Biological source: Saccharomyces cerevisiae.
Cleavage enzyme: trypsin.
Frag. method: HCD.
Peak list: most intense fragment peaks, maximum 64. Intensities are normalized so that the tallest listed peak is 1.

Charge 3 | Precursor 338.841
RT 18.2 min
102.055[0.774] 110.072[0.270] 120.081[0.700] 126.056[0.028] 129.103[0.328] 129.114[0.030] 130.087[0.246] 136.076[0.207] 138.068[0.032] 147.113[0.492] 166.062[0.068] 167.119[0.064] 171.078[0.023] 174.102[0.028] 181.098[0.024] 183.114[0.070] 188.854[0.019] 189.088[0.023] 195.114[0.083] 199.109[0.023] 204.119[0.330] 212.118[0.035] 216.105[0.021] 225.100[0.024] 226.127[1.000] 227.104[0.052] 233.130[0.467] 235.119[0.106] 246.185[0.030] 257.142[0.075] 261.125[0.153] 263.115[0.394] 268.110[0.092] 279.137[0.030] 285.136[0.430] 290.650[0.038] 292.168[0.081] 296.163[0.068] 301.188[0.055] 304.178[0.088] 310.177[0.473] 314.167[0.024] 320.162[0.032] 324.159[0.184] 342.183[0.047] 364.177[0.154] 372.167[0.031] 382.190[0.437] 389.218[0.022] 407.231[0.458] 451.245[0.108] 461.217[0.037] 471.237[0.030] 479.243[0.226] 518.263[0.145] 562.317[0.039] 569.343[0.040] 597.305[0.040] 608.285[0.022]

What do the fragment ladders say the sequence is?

Precursor: m/z 338.841; charge: 3+; neutral mass: 1013.501 Da.

y series, C-terminal residue first, counted from water plus a proton (19.018):
y1 147.113: +128.095 = K
y2 310.177: +163.064 = Y
y3 407.231: +97.054 = P
Last y ion to whole peptide (MH+): 607.28 = a gap that this step does not resolve

b-ion series, N-terminus onward, starting at 1.007 (a proton):
b2 285.136: +284.129 = a gap consistent with F + H
b3 382.190: +97.054 = P
b4 479.243: +97.053 = P
b5 608.285: +129.042 = E
MH+ - H2O - last b ion: 388.21 = a gap that this step does not resolve

Sequence with mass gaps: [284.129 Da]PPEPYK.

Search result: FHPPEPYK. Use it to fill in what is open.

284.129 Da is FH, whose residues add up to 284.127.
Whole peptide: calculated 1013.497 Da, measured 1013.501.

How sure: firm
Peak annotations: 102.06 is Imm-E | 110.07 is Imm-H | 120.08 is Imm-F | 129.10 is y1-H2O | 130.09 is y1-NH3 | 136.08 is Imm-Y | 147.11 is y1 | 167.12 is internal PP-CO | 195.11 is internal PP | 199.11 is internal PE-CO | 204.12 is y3++ | 227.10 is internal PE | 233.13 is internal PY-CO | 235.12 is internal HP | 257.14 is a2 | 261.13 is internal PY | 285.14 is b2 | 292.17 is y2-H2O | 310.18 is y2 | 324.16 is internal PPE | 364.18 is b3-H2O | 382.19 is b3 | 389.22 is y3-H2O | 407.23 is y3 | 451.25 is a4 | 461.22 is internal HPPE | 479.24 is b4 | 518.26 is y4-H2O | 608.29 is b5